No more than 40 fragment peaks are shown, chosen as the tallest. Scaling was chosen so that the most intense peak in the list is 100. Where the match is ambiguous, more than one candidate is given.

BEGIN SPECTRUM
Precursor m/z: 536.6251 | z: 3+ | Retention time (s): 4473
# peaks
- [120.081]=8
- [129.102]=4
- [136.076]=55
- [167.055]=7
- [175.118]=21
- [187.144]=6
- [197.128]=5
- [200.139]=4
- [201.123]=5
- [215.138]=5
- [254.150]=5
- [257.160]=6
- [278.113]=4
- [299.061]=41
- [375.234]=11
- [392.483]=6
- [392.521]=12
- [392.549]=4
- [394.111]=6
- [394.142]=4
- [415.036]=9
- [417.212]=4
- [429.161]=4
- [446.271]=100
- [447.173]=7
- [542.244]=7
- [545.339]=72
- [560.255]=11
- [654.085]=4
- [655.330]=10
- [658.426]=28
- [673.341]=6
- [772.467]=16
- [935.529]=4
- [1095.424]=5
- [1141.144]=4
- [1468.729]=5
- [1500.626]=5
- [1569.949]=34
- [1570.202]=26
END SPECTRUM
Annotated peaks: {"175.12": "y1 +R", "375.23": "y3 +TV", "446.27": "y4 +A", "545.34": "y5 +V", "658.43": "y6 +L", "772.47": "y7 +N", "935.53": "y8 +Y", "215.14": "b2 +IT", "560.26": "b5 +ETD", "673.34": "b6 +I", "257.16": "y2-NH3", "197.13": "b2-H2O", "542.24": "b5-H2O", "655.33": "b6-H2O", "187.14": "a2", "201.12": "int. TV", "278.11": "int. YN", "447.17": "int. TETD", "136.08": "imm(Y)"}
Proposed sequence: ITETDIYNLVATVR - very high
Mods: none | Formula: C71H118N18O24 | Calculated mass: 1606.8566 Da | Precursor error: -2.0 ppm | Bonds covered: 9 of 13 | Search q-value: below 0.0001 | Neutral mass: 1606.853 Da

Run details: Organism(s): Schistosoma mansoni. The digestion used trypsin. Recorded on Q Exactive HF.